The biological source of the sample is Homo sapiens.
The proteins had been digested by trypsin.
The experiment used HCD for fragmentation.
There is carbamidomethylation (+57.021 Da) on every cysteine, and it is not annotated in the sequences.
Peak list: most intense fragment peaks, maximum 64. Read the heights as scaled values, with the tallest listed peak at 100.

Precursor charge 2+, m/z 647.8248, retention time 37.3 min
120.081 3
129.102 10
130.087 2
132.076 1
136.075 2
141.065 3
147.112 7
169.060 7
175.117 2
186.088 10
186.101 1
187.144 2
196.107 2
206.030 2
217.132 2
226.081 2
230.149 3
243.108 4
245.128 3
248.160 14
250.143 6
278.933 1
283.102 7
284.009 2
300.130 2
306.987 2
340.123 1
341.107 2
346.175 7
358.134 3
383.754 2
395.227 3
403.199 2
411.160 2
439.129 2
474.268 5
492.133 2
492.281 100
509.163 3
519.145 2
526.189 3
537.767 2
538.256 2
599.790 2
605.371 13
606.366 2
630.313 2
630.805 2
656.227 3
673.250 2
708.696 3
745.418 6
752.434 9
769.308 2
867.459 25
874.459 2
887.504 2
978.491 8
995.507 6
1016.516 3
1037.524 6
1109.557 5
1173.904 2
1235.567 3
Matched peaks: y4 (492.281), y7 (867.459), y2 (248.160), y5 (605.371), b2 (186.088), y1-H2O (129.102), y6 (752.434), y8-NH3 (978.491), b2-NH3 (169.060), b3-NH3 (283.102), int. PFT (346.175), y1 (147.112), y8 (995.507), y4-H2O (474.268), y9 (1109.557), int. NQ (243.108), int. PF (245.128), int. NQD (358.134), F immonium (120.081), y3 (395.227), b5-NH3 (526.189), y2-H2O (230.149), b6-NH3 (673.250), b3 (300.130), y1-NH3 (130.087), b4-NH3 (411.160), int. PF-CO (217.132)
Assignment: ANNQDFIPFTK
P(correct): 0.99
Molecular formula: C59H87N15O18
Error: -0.2 ppm
Backbone bonds with an ion: 9 of 10
Source protein: Zinc finger C2HC domain-containing protein 1C (ZC2HC1C, Q53FD0)
Taxon: Homo sapiens
Residues the ladder does not order: A1-N2